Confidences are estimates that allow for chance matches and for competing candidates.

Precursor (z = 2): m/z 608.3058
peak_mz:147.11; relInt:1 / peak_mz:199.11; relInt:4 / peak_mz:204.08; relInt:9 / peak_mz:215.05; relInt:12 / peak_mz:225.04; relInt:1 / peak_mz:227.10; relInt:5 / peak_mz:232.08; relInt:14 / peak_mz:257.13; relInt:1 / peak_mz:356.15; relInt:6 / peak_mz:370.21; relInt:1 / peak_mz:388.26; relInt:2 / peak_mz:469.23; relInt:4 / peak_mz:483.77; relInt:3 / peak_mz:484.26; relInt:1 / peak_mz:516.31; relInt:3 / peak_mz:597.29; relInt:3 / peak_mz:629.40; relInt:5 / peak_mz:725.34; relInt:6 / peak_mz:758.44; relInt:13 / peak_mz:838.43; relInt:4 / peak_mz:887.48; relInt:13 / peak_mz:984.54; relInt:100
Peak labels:
| m/z | ion |
|---|---|
| 147.11 | y1 +K |
| 388.26 | y3 +QL |
| 516.31 | y4 +Q |
| 629.40 | y5 +I |
| 758.44 | y6 +E |
| 887.48 | y7 +E |
| 984.54 | y8 +P |
| 232.08 | b2 +AC[Carbamidomethyl] |
| 483.77 | y8-H2O(2+) |
| 484.26 | y8-NH3(2+) |
| 204.08 | a2 |
| 199.11 | internal-PE-CO |
| 227.10 | internal-PE |
| 257.13 | internal-QQ |
| 356.15 | internal-PEE |
| 370.21 | internal-IQQ |
| 469.23 | internal-PEEI |
| 597.29 | internal-PEEIQ |
| 725.34 | internal-PEEIQQ |
Best hit: AC[Carbamidomethyl]PEEIQQLK
Estimated confidence: secure, 99%
Competing matches: none in contention
Modifications: carbamidomethylation on C2; Molecular formula: C51H86N14O18S; Share of listed intensity explained: 92%; Bond coverage: 7 of 9; From protein: Mitotic spindle assembly checkpoint protein MAD1 (LOC113504159, A0A7E5WPQ0); Organism: Trichoplusia ni; Observed mass: 1214.597 Da; Residues whose order the peaks leave open: A1-C2, Q8-L9

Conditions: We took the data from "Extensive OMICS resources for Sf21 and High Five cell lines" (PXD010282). The study's record names Spodoptera frugiperda and Trichoplusia ni. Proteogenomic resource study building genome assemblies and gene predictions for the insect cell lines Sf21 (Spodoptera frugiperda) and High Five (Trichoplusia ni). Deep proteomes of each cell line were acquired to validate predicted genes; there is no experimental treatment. Conditions of this sample: strain: High Five; material: cells; extract: tryptic peptides, high pH reversed-phase prefractionated; method: MaxQuant Andromeda peak list, HCD FTMS. The digest was prepared with trypsin. Where isotope peaks gave a fragment's charge, it was converted to its singly charged m/z.